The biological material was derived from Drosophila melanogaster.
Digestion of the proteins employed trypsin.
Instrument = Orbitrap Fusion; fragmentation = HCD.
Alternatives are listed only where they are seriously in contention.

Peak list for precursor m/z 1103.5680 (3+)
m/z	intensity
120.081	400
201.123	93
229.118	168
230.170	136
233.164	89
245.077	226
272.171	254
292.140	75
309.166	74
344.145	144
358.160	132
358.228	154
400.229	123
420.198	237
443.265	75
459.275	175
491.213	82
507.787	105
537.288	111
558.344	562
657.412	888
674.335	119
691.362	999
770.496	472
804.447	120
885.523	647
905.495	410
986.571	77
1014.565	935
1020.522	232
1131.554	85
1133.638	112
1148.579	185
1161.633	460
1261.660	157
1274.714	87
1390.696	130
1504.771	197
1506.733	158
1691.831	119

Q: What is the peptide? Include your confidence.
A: (+229.16)-QTVVLDEFIDDISVDELQDTLPGHQPR
Confidence in the match: very high, 99%

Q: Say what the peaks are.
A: y2+ = 272.171, y3+ = 400.229, y4+ = 537.288, y6+ = 691.362, y7+ = 804.447, y8+ = 905.495, y9+ = 1020.522, y10+ = 1148.579, y11+ = 1261.660, y12+ = 1390.696, y15+ = 1691.831, b1+ = 358.228, b2+ = 459.275, b3+ = 558.344, b4+ = 657.412, b5+ = 770.496, b6+ = 885.523, b7+ = 1014.565, b8+ = 1161.633, b9+ = 1274.714, b11+ = 1504.771, y6-NH3+ = 674.335, y10-NH3+ = 1131.554, a7+ = 986.571, a8+ = 1133.638, internal-TV = 201.123, internal-LD = 229.118, internal-DE = 245.077, internal-PGH = 292.140, internal-IDD = 344.145, internal-LDE = 358.160, internal-PGHQ = 420.198, internal-FIDD = 491.213, immonium F = 120.081, whole tag = 230.170

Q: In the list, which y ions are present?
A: y2, y3, y4, y6, y7, y8, y9, y10, y11, y12 and y15.

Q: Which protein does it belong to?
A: Glia maturation factor (GMF, Q9VJL6), residues 40 to 66.